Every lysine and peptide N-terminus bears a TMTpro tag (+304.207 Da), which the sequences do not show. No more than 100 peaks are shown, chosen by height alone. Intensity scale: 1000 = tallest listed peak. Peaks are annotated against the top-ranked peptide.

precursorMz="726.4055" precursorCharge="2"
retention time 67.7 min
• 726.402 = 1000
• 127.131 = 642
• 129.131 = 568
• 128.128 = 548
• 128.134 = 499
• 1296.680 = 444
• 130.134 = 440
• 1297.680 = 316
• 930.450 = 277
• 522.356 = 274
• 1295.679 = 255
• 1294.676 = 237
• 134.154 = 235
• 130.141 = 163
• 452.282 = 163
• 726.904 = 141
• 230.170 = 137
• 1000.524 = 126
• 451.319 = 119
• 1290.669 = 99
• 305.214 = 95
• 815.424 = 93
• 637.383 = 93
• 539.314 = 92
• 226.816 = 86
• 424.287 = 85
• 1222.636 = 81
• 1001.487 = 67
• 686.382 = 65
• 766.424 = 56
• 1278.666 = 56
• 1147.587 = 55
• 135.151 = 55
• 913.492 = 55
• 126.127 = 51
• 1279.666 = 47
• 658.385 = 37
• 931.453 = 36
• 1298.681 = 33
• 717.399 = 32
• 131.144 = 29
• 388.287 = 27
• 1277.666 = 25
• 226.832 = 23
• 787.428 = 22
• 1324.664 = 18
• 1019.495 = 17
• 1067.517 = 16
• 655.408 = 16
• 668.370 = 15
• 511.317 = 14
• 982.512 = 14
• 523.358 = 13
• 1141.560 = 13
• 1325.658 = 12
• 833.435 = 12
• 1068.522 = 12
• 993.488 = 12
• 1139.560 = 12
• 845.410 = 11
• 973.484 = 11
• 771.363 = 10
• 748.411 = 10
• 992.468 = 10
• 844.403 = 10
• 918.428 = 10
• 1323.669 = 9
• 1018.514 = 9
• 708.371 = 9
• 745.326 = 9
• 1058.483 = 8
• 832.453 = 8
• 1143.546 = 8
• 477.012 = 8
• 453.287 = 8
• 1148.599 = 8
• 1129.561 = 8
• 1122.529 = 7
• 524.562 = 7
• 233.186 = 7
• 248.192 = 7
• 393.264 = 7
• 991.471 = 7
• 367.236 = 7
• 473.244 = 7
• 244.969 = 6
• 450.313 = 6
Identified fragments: 451.319 y1+ +K, 522.356 y2+ +A, 637.383 y3+ +D, 766.424 y4+ +E, 913.492 y5+ +F, 1000.524 y6+ +S, 452.282 b1+ +F, 539.314 b2+ +S, 686.382 b3+ +F, 815.424 b4+ +E, 930.450 b5+ +D, 1001.487 b6+ +A, 748.411 y4-H2O+, 982.512 y6-H2O+, 668.370 b3-H2O+, 424.287 a1+, 511.317 a2+, 658.385 a3+, 787.428 a4+, 717.399 parent-H2O++, 726.402 parent++, 305.214 whole tag, 126.127 reporter, 127.131 reporter, 128.128 reporter, 128.134 reporter, 129.131 reporter, 130.134 reporter, 130.141 reporter, 131.144 reporter, 134.154 reporter, 135.151 reporter, 453.287 b1+ iso1, 523.358 y2+ iso1, 726.904 parent++ iso1, 931.453 b5+ iso1
Interpretation: FSFEDAK - 0.99
Monoisotopic mass: 1450.7953 Da | Error: +0.8 ppm | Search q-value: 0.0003 | Order taken from the database: none

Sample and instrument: For digestion, trypsin was used. The instrument was Orbitrap Fusion Lumos.